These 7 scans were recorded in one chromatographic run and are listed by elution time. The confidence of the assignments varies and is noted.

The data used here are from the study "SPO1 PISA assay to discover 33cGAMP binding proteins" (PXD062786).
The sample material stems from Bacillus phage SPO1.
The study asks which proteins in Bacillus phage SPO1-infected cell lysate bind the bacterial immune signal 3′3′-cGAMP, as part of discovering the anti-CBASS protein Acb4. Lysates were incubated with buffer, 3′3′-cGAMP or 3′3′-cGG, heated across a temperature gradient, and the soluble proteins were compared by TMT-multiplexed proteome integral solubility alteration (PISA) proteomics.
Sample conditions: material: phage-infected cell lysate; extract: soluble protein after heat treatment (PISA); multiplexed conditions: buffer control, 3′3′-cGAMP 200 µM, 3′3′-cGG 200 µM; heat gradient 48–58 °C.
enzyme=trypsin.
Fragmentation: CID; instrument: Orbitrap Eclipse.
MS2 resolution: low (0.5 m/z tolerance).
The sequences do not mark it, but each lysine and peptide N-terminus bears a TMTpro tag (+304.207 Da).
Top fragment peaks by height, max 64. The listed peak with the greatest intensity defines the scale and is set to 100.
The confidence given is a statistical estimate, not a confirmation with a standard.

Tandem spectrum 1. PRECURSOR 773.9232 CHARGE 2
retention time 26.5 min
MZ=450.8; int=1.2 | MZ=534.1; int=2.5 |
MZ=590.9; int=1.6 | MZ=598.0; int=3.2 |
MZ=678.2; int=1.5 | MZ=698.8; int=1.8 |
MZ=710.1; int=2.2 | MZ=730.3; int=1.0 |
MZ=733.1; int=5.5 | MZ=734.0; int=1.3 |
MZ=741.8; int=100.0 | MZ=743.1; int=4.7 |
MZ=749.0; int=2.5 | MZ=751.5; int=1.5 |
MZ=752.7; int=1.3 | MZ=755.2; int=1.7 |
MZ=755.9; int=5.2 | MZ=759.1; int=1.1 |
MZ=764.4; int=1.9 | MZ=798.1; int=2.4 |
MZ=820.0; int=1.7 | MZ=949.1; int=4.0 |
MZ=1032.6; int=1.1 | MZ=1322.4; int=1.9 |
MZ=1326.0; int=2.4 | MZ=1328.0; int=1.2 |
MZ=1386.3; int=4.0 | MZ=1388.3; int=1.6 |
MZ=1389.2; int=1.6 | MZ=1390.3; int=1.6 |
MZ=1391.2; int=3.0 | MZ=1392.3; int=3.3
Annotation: 598.0 y2 +M[Oxidation]K, 798.1 y4 +AE, 749.0 b5, 949.1 b7 +AE, 710.1 y3-17
Possible sequences:
1. TNASAAEM[Oxidation]K 0.45

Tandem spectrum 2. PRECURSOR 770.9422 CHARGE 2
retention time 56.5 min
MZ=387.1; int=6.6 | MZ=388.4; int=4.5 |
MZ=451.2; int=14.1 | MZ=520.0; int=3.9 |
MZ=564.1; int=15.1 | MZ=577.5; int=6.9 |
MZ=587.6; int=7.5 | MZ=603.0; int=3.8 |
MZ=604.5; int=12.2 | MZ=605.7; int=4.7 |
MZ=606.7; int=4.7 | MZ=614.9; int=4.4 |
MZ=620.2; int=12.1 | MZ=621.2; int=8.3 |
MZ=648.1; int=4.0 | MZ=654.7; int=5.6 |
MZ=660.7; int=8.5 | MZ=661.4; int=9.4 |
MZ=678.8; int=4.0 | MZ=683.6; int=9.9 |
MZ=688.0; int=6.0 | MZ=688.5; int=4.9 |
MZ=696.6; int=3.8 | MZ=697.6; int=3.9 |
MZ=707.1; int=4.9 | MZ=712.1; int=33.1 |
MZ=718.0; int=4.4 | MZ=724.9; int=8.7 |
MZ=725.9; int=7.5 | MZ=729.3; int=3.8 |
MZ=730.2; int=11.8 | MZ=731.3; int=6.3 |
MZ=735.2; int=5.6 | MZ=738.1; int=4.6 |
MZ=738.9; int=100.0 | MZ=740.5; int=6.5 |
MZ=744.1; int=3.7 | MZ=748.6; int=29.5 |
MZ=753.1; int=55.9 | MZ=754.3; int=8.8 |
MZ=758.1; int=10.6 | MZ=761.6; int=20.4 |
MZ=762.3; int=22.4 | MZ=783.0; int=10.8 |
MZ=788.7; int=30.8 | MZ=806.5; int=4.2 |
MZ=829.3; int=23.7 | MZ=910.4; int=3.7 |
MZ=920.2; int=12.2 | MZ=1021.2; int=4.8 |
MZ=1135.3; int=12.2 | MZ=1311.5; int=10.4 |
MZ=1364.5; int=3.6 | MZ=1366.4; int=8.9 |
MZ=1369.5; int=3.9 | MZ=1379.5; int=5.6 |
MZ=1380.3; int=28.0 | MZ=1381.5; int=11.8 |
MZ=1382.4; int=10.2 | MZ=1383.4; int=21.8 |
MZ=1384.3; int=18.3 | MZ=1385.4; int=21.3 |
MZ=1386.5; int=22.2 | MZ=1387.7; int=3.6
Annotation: 387.1 y3 +VLR, 712.1 y6 +PVE, 783.0 y7 +A, 920.2 y8 +H, 1021.2 y9 +T, 1135.3 y10 +N, 520.0 b2 +TN, 758.1 b4 +TH, 829.3 b5 +A, 1366.4 b10, 683.6 b10^2, 603.0 b3-18, 730.2 a4, 761.6 p-18^2
Possible sequences:
1. TNTHAPVEVLR 0.99

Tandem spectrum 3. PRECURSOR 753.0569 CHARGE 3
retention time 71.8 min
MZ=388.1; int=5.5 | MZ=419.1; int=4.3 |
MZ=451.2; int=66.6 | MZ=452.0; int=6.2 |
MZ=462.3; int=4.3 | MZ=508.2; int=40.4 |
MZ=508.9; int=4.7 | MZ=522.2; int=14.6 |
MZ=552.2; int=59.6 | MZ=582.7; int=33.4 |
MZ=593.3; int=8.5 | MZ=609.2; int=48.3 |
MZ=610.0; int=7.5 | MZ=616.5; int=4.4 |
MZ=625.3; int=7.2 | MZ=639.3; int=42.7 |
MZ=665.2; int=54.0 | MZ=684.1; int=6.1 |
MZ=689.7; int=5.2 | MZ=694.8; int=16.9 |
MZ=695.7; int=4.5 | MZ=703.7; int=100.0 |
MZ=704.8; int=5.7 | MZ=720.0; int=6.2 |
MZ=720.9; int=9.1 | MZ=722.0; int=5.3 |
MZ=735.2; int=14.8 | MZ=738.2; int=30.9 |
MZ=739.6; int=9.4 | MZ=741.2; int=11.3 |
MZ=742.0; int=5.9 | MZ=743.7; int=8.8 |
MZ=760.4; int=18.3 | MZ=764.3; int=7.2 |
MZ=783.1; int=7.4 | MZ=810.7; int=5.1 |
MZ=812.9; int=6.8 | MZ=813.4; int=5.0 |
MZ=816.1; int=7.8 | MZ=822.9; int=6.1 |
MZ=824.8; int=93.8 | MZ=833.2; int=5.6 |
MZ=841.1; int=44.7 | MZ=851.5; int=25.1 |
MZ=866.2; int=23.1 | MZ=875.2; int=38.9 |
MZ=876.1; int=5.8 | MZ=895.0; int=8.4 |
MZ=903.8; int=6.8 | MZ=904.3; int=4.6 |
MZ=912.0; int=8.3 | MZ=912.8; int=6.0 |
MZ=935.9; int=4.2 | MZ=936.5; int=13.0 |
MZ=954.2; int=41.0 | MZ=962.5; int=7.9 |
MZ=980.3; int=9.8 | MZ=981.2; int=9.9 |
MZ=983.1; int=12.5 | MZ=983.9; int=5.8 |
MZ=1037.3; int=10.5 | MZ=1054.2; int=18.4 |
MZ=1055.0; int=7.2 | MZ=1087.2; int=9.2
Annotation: no assignments
Possible sequences: unassigned

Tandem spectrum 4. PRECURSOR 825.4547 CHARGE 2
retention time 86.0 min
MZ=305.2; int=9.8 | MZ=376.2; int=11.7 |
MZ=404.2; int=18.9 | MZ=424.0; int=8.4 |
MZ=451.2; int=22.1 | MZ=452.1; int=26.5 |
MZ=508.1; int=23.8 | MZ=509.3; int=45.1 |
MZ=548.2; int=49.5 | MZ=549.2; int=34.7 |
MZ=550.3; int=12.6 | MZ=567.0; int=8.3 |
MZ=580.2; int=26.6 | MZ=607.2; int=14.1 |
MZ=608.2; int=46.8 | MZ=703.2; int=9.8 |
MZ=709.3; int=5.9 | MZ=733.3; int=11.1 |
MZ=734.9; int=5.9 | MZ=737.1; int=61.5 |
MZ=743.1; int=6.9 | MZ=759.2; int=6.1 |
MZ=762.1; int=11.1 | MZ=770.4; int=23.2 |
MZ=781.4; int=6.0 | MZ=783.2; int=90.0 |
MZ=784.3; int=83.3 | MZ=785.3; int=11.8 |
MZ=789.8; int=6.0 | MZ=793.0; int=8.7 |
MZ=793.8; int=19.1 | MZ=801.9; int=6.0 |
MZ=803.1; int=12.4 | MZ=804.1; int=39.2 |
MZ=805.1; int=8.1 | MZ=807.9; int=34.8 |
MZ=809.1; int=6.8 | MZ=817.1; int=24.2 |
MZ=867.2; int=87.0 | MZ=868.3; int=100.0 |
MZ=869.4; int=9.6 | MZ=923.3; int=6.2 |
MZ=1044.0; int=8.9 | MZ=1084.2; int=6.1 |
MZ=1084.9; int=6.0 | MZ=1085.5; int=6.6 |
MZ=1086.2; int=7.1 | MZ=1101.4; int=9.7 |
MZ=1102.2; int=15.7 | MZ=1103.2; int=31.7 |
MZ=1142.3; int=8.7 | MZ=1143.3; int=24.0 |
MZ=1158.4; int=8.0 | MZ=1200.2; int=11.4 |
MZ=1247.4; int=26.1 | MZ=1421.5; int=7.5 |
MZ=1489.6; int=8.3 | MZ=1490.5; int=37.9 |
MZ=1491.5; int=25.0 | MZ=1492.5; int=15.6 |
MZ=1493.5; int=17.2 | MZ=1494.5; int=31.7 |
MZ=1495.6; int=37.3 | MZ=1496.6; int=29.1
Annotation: 451.2 y1 +K, 508.1 y2 +G, 607.2 y3 +V, 770.4 y4 +Y, 867.2 y5 +P, 404.2 b1 +V, 567.0 b2 +M[Dioxidation], 783.2 b4 +TD, 1142.3 b7 +PYV, 376.2 a1
Possible sequences:
1. VM[Dioxidation]TDPYVGK 0.90

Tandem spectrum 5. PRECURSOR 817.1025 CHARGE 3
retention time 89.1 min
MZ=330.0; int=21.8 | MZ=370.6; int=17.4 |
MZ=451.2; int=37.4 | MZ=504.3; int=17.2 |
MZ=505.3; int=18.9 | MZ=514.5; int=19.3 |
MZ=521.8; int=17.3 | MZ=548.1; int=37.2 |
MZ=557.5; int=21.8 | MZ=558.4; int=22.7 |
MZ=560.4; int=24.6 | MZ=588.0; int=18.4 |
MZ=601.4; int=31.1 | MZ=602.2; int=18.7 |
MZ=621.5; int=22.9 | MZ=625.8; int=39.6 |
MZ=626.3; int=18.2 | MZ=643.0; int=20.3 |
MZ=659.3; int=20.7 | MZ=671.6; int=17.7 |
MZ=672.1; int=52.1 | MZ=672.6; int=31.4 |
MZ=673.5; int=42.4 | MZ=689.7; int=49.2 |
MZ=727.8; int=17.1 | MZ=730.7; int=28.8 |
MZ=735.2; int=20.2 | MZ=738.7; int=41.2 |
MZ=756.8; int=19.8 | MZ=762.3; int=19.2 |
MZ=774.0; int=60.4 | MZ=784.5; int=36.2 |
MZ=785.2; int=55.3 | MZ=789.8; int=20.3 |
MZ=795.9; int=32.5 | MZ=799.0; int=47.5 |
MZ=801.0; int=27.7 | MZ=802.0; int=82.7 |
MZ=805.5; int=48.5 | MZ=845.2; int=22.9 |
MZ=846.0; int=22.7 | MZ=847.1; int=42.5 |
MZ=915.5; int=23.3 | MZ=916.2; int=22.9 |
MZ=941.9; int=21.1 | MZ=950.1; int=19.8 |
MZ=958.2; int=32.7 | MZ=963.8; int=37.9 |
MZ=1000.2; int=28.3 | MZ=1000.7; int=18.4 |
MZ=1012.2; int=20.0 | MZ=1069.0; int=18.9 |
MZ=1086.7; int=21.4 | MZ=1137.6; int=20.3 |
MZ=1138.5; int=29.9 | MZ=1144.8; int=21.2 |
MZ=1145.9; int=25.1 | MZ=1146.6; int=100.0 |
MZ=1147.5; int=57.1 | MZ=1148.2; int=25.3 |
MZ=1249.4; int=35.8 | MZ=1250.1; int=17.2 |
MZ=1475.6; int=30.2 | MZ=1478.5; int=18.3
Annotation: 451.2 y1 +K, 659.3 y3 +HA, 330.0 y3^2, 774.0 y4 +D, 845.2 y5 +A, 915.5 y14^2, 847.1 b5, 560.4 b8^2 +SQG, 1475.6 b11 +ENL, 738.7 b11^2, 802.0 b12^2 +Q, 963.8 b15^2 +ADH, 602.2 b3-17, 916.2 b6-18, 672.6 b10-18^2
Possible sequences:
1. LNSLDSQGENLQADHAK with an M+1 precursor 0.98

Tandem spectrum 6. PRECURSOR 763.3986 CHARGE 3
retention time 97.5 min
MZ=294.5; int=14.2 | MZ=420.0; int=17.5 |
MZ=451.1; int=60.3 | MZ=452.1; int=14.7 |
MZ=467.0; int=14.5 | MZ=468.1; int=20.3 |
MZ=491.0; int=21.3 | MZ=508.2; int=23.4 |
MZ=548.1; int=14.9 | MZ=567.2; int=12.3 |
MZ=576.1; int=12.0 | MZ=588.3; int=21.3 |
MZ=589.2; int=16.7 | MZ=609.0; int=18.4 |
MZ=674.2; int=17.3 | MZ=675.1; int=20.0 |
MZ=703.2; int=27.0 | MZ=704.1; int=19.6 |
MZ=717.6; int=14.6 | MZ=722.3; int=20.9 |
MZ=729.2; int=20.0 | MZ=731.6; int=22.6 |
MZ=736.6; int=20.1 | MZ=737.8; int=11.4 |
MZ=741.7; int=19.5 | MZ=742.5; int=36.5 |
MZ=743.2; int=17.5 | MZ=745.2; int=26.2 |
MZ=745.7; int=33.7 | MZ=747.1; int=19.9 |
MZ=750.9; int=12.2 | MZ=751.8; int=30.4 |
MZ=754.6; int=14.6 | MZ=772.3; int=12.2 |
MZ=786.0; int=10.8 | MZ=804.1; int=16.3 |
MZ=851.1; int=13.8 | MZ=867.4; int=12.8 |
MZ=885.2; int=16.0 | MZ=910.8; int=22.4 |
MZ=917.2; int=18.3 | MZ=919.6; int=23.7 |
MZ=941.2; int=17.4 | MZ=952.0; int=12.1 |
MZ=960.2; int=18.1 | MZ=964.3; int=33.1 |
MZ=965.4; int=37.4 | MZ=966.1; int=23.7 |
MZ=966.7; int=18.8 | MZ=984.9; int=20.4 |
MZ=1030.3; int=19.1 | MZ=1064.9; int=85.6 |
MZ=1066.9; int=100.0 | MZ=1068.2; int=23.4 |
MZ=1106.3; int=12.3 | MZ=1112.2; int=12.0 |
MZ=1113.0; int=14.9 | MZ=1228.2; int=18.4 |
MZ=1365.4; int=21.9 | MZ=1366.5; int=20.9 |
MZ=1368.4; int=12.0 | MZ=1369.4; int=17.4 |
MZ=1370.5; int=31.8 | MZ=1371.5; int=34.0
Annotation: 451.1 y1 +K, 588.3 y2 +H, 703.2 y3 +N[Deamidated], 468.1 b1 +Y, 567.2 b2 +V, 885.2 b5 +GFN, 729.2 b10^2, 919.6 b13^2 +QN[Deamidated]H, 867.4 b5-18, 452.1 y1 M+1
Possible sequences:
1. YVGFNVQDETQN[Deamidated]HK 0.95

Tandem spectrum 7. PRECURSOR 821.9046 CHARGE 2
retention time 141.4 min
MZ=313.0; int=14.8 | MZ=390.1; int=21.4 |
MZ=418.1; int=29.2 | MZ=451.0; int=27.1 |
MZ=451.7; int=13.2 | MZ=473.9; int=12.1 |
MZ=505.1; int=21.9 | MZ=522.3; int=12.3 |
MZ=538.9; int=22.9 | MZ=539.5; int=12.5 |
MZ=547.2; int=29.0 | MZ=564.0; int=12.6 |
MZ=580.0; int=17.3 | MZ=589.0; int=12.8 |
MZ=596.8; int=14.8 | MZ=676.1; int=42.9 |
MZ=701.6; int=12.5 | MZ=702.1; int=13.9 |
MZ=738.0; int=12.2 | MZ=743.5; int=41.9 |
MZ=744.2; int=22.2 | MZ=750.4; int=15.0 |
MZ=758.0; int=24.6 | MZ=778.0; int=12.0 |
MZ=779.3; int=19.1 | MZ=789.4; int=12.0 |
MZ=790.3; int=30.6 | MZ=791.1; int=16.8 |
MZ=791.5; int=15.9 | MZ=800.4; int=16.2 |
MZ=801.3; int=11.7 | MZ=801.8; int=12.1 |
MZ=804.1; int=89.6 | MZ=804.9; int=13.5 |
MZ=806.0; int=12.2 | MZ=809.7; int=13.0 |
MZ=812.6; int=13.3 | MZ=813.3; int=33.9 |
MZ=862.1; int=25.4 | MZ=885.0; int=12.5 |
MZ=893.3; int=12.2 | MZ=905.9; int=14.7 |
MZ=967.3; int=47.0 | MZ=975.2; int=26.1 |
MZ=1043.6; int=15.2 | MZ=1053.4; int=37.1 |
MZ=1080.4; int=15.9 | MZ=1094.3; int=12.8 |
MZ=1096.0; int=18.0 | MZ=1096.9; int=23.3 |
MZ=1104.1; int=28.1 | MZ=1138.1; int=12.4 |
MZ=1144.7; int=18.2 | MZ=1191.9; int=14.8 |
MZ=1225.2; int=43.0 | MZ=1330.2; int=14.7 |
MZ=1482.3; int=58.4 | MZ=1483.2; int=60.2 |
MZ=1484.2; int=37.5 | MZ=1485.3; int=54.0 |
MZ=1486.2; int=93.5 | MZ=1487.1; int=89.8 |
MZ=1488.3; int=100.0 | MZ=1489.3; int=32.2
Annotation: 538.9 y4, 967.3 y7 +WIE, 1096.0 y8 +E, 1225.2 y9 +E, 418.1 b1 +L, 547.2 b2 +E, 676.1 b3 +E, 862.1 b4 +W, 975.2 b5 +I, 390.1 a1, 812.6 p-18^2
Possible sequences:
1. LEEWIEM[Dioxidation]SNR 0.90